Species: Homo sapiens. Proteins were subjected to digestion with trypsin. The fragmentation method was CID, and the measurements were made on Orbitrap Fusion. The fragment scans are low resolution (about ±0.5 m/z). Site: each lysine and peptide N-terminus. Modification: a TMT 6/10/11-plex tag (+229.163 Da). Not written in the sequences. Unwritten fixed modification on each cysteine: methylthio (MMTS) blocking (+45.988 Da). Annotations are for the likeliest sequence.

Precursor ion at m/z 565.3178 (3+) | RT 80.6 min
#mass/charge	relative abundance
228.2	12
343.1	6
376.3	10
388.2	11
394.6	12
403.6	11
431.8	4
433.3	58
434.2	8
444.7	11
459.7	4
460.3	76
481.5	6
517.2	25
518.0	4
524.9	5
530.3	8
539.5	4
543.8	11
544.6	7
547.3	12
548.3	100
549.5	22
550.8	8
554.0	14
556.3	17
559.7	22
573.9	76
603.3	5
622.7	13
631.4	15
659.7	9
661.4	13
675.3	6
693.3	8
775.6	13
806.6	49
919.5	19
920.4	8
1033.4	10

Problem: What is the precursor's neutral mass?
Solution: 1692.932 Da, i.e. (m/z − 1.00728) × 3.

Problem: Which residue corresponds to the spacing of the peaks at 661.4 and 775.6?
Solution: The residue mass of asparagine (N) is 114.0, which matches the gap of 114.2.

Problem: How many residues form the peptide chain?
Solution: It contains 11 residues.

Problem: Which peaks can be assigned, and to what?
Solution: 376.3 is y1+ | 388.2 is y5++ | 394.6 is b5-H2O++ | 403.6 is b5++ | 433.3 is y2+ | 434.2 is y2+ iso1 | 444.7 is y6++ | 460.3 is b6++ | 517.2 is b7++ | 530.3 is y3-H2O+ | 548.3 is y3+ | 559.7 is p-H2O+++ | 573.9 is b8++ | 631.4 is b9++ | 659.7 is b10++ | 661.4 is y4+ | 675.3 is b4-H2O+ | 693.3 is b4+ | 775.6 is y5+ | 806.6 is b5+ | 919.5 is b6+ | 920.4 is b6+ iso1 | 1033.4 is b7+

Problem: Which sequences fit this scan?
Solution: VCQSLINLDGK
P(correct): 99%

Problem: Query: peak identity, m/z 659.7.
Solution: The signal at m/z 659.7 is annotated b10++: the first 10 residues (VCQSLINLDG), charge 2+.

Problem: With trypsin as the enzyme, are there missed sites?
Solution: Missed cleavages: none.